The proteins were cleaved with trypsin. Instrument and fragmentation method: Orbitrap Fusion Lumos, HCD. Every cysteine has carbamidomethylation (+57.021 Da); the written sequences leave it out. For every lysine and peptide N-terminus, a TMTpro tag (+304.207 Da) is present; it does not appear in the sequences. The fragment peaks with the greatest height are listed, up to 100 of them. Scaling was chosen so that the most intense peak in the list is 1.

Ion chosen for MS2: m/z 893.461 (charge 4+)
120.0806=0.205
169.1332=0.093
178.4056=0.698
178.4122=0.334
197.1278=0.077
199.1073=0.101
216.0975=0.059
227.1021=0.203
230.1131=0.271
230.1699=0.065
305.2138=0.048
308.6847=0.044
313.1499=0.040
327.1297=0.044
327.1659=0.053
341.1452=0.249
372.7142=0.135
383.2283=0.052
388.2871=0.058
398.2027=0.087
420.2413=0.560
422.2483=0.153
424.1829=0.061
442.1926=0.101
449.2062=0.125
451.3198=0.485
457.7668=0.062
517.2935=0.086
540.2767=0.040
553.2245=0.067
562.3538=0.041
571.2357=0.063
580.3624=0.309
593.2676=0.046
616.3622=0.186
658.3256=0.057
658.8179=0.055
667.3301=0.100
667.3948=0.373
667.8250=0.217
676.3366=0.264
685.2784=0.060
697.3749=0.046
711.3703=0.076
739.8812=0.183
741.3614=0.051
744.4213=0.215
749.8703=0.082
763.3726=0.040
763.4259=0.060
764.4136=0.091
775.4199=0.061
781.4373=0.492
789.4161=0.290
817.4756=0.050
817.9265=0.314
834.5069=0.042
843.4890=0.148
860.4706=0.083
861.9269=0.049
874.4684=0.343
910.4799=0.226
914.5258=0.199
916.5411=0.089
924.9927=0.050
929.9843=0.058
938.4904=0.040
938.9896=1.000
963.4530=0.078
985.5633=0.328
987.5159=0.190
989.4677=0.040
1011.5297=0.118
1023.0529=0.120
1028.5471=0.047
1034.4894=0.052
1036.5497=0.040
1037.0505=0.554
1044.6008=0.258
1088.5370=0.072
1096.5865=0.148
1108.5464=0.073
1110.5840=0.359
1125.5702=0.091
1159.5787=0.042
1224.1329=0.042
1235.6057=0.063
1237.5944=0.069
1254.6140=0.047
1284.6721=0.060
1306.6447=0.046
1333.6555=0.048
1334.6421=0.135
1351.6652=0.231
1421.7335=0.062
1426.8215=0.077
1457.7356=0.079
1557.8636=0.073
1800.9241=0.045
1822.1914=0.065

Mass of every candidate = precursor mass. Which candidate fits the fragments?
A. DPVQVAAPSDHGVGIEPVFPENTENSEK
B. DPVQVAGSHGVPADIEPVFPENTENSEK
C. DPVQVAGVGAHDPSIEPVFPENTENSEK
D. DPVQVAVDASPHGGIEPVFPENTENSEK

The answer is DPVQVAAPSDHGVGIEPVFPENTENSEK, option A. b and y ions matched: 29 for A, 23 for B, 23 for C and 24 for D.

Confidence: confident, 99%
Labelled peaks: b16 2+ = 938.9896; b1 = 420.2413; b18 2+ = 1037.0505; y4 = 781.4373; y1 = 451.3198; y3 = 667.3948; b19 2+ = 1110.5840; b15 2+ = 874.4684; b7 = 985.5633; b14 2+ = 817.9265; y2 = 580.3624; b13 2+ = 789.4161; y9 2+ = 676.3366; internal PEN = 341.1452; y9 = 1351.6652; y5 = 910.4799; y9-NH3 2+ = 667.8250; b4 = 744.4213; F immonium = 120.0806; internal EP = 227.1021; b6 = 914.5258; b17 2+ = 987.5159; b3 = 616.3622; b12 2+ = 739.8812; b5 = 843.4890; y9-NH3 = 1334.6421; y6 = 1011.5297; internal PENT = 442.1926; internal EP-CO = 199.1073; y9-H2O 2+ = 667.3301; internal PV-CO = 169.1332; y7 = 1125.5702; y4-NH3 = 764.4136; b2 = 517.2935; y10 2+ = 749.8703; internal PV = 197.1278; b11 2+ = 711.3703; y7-NH3 = 1108.5464; y8-NH3 = 1237.5944; internal PENTE = 571.2357; b11 = 1421.7335; b10 = 1284.6721; y4-H2O = 763.4259; internal PENTEN = 685.2784; internal NT = 216.0975; b16-H2O 2+ = 929.9843; internal AAPS = 327.1659; y10-NH3 2+ = 741.3614; tag ion = 305.2138; y9-H2O = 1333.6555; y8 = 1254.6140; internal PSDHGV = 593.2676; y2-H2O = 562.3538